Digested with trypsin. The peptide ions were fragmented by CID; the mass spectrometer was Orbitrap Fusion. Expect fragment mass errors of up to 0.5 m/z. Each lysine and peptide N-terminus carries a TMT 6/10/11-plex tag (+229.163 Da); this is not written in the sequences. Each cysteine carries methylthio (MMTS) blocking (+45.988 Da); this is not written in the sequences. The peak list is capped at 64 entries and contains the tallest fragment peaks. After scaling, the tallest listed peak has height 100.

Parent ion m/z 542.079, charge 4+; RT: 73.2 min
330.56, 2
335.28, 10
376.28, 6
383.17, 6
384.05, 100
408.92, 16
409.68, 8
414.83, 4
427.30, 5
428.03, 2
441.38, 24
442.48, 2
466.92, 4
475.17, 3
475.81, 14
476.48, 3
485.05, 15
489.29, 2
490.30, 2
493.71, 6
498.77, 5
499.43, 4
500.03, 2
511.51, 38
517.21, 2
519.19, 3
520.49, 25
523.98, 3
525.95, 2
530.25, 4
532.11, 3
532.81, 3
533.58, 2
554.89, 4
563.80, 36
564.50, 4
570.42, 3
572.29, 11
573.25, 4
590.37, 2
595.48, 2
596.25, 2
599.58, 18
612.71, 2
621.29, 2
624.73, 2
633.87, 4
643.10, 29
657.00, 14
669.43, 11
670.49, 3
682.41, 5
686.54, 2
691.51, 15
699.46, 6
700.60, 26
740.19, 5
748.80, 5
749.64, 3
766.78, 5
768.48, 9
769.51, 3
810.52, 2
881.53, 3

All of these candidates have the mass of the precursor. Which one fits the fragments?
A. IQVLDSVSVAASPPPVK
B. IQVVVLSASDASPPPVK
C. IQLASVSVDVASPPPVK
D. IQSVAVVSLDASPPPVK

Choose B, IQVVVLSASDASPPPVK. Matched b and y ion counts: 10 for A, 17 for B, 8 for C and 10 for D.

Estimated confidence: 0.99
Peak annotations: 376.28 is y_1, 572.29 is y_3, 384.05 is y_5^2, 599.58 is y_10^2, 643.10 is y_11^2, 699.46 is y_12^2, 570.42 is b_3, 768.48 is b_5, 881.53 is b_6, 441.38 is b_6^2, 485.05 is b_7^2, 657.00 is b_11^2, 700.60 is b_12^2, 691.51 is b_12-H2O^2, 335.28 is y_4^2 or b_4^2, 511.51 is b_8-H2O^2 or y_8-H2O^2, 520.49 is b_8^2 or y_8^2, 563.80 is y_9^2 or b_9^2, 669.43 is y_4 or b_4, 573.25 is y_3 isotope, 769.51 is b_5 isotope